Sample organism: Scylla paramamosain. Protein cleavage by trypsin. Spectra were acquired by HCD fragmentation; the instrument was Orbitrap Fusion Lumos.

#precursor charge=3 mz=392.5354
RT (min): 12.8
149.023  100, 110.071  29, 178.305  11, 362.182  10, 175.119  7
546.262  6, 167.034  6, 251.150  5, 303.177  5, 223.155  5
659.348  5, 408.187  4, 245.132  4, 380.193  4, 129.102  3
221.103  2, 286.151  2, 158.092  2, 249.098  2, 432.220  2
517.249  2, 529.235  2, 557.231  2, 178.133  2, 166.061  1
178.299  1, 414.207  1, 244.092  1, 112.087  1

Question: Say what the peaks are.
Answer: 110.07 [immonium H], 112.09 [immonium R-NH3], 158.09 [y1-NH3], 175.12 [y1], 223.16 [a2], 251.15 [b2], 286.15 [y2-NH3], 303.18 [y2], 362.18 [b3-H2O], 380.19 [b3], 414.21 [y3-H2O], 432.22 [y3], 517.25 [b4], 529.24 [y4-NH3], 546.26 [y4], 659.35 [y5]

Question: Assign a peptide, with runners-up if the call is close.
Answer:
#1 HLEHLNEQR (very strong)

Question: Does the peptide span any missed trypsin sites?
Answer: Zero.

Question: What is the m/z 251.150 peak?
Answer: It is b2 at m/z 251.150: the first 2 residues (HL), charge 1+.

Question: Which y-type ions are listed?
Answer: y1, y2, y3, y4 and y5.

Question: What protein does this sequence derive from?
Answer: Glycogen debranching enzyme (O3P69_011987, A0AAW0SGA8), residues 873 to 881; it is shared, with other genes numbering 1.